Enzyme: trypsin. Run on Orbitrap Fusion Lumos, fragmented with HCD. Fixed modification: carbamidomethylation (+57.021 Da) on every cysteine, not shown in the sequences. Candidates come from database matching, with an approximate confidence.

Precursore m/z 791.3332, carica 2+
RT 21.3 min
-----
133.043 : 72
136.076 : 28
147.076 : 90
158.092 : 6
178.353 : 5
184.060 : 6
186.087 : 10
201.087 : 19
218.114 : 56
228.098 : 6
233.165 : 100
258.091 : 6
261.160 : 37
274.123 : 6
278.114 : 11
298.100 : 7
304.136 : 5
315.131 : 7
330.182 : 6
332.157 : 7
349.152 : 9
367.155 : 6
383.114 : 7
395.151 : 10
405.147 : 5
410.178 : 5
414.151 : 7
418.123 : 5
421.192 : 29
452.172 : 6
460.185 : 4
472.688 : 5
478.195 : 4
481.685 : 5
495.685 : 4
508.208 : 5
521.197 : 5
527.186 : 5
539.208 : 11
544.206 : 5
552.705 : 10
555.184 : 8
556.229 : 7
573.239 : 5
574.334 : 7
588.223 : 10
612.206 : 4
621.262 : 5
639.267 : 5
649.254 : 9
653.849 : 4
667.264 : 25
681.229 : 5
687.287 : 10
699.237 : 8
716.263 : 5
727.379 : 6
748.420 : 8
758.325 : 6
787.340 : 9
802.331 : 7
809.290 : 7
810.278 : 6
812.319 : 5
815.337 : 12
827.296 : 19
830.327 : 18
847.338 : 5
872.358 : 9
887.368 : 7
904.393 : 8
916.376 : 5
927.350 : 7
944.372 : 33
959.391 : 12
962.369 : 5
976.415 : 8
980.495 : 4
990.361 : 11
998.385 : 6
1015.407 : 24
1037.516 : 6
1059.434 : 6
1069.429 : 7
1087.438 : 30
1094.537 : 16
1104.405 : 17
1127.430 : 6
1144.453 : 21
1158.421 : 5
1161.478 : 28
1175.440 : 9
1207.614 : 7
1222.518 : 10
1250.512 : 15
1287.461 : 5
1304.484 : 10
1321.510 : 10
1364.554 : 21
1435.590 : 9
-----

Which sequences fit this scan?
{"FLCPCHGSQYNAQ": 0.99}

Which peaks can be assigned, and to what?
| m/z | ion |
|---|---|
| 133.043 | immonium C(cam) |
| 136.076 | immonium Y |
| 147.076 | y1 |
| 158.092 | internal NA-28 |
| 186.087 | internal NA |
| 201.087 | y2-17 |
| 218.114 | y2 |
| 233.165 | a2 |
| 258.091 | internal CP |
| 261.160 | b2 |
| 274.123 | internal LC |
| 278.114 | internal YN |
| 298.100 | internal CH |
| 315.131 | y3-17 |
| 332.157 | y3 |
| 349.152 | internal YNA |
| 395.151 | internal PCH |
| 410.178 | internal HGSQ |
| 418.123 | internal CPC |
| 421.192 | b3 |
| 452.172 | internal PCHG |
| 478.195 | y4-17 |
| 539.208 | internal PCHGS |
| 555.184 | internal CPCH |
| 667.264 | internal PCHGSQ |
| 787.340 | a6 |
| 815.337 | b6 |
| 872.358 | b7 |
| 887.368 | y8-17 |
| 904.393 | y8 |
| 959.391 | b8 |
| 1069.429 | b9-18 |
| 1087.438 | b9 |
| 1144.453 | y10-17 |
| 1161.478 | y10 |
| 1222.518 | a10 |
| 1250.512 | b10 |
| 1304.484 | y11-17 |
| 1321.510 | y11 |
| 1364.554 | b11 |
| 1435.590 | b12 |

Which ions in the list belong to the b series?
b2, b3, b6, b7, b8, b9, b10, b11 and b12.

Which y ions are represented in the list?
y1, y2, y3, y8, y10 and y11.

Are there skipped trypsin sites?
None.

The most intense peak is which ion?
The peak at m/z 233.165 is assigned to a2, which represents the first 2 residues (FL), charge 1+, minus CO.